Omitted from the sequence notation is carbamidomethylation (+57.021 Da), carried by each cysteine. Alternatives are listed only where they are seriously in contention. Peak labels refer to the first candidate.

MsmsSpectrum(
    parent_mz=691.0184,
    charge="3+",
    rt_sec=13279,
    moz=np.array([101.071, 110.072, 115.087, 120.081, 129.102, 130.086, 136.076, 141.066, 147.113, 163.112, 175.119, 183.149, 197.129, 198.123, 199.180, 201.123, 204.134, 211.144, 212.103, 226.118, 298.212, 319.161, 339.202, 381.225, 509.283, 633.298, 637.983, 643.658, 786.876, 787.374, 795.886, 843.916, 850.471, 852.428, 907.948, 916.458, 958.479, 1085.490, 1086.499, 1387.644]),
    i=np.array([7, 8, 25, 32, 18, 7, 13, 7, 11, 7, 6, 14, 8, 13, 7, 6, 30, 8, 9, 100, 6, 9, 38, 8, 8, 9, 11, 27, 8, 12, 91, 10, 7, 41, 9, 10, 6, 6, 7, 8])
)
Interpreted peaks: 101.071 Imm-Q, 115.087 a1, 120.081 Imm-F, 129.102 y1-H2O, 130.086 y1-NH3, 147.113 y1, 183.149 internal LP-CO, 198.123 internal PQ-CO, 204.134 y2, 211.144 internal LP, 226.118 internal PQ, 319.161 y3, 339.202 internal PQL, 633.298 y5, 643.658 y16^3, 786.876 y13-H2O^2, 787.374 y13-NH3^2, 795.886 y13^2, 843.916 y14-NH3^2, 852.428 y14^2, 907.948 y15-NH3^2, 916.458 y15^2
Possible identities:
1. [Carbamyl]-VPQLPITNFNRDWQDGK (0.90)
PTMs: carbamylation on the N-terminus | Calculated mass: 2070.0283 Da | Source protein: Filamin-C (FLNC, Q14315) | Residues: 173-189 | Taxon: Homo sapiens

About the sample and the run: The origin of the sample is Homo sapiens. The sample: material: cell line; strain: KURAMOCHI. Enzyme: trypsin. Spectra were acquired by HCD fragmentation.